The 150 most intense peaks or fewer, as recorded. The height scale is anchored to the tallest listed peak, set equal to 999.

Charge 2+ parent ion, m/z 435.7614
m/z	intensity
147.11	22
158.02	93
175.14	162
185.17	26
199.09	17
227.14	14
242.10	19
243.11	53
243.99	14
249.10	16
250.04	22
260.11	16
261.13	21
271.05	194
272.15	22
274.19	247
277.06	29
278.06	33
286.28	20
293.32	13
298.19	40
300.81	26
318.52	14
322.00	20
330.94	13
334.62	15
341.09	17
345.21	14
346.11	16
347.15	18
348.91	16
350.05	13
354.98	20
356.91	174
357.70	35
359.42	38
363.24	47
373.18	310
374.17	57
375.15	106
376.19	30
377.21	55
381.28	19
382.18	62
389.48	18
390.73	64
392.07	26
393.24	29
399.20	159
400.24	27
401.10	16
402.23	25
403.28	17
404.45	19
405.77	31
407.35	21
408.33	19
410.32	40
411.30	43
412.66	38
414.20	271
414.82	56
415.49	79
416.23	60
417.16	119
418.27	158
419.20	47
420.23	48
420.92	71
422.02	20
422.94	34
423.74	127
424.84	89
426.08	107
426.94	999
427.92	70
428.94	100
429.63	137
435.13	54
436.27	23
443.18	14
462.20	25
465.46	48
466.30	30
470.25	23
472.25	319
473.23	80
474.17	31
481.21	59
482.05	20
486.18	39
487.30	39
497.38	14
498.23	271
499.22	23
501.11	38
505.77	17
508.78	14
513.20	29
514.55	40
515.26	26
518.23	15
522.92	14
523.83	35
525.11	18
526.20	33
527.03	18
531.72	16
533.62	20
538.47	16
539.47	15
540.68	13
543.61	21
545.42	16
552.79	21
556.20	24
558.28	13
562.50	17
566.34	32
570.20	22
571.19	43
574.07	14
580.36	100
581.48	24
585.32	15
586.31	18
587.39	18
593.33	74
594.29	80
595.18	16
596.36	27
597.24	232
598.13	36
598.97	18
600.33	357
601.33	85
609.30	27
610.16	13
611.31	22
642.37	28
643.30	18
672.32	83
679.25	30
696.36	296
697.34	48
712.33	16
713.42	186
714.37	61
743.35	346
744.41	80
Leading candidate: [+43.0058]-NIQVVVR
How sure: probable, 90%
Monoisotopic mass: 869.5083 Da
Share of listed intensity explained: 48%
Bond coverage: 6 of 6
Source protein: Kinesin-like protein KIF11 (KIF11, P52732)
Taxon: Homo sapiens
Precursor neutral mass: 869.508 Da
Stretches of unproven order: none
Explained peaks:
b1+	158.02
y1+	175.14
a2+	243.11
b2+	271.05
y2+	274.19
y3+	373.18
y3+ 13C	374.17
b3-NH3+	382.18
b3+	399.20
b3+ 13C	400.24
parent-H2O++	426.94
y4+	472.25
y4+ 13C	473.23
b4-NH3+	481.21
b4-NH3+ 13C	482.05
b4+	498.23
b4+ 13C	499.22
b5-NH3+	580.36
b5-NH3+ 13C	581.48
b5+	597.24
b5+ 13C	598.13
y5+	600.33
y5+ 13C	601.33
b6+	696.36
b6+ 13C	697.34
y6+	713.42
y6+ 13C	714.37

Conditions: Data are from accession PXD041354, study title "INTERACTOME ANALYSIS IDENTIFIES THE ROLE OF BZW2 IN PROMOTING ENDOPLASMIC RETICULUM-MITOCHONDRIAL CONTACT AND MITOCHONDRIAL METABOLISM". The material is from Homo sapiens. The sample: strain: HEK293; material: cells; genotype: stable BZW2 expression; extract: anti-FLAG immunoprecipitation. The proteins were cleaved with trypsin. Run on Orbitrap Fusion, fragmented with CID. Fragment m/z values are accurate only to about 0.5.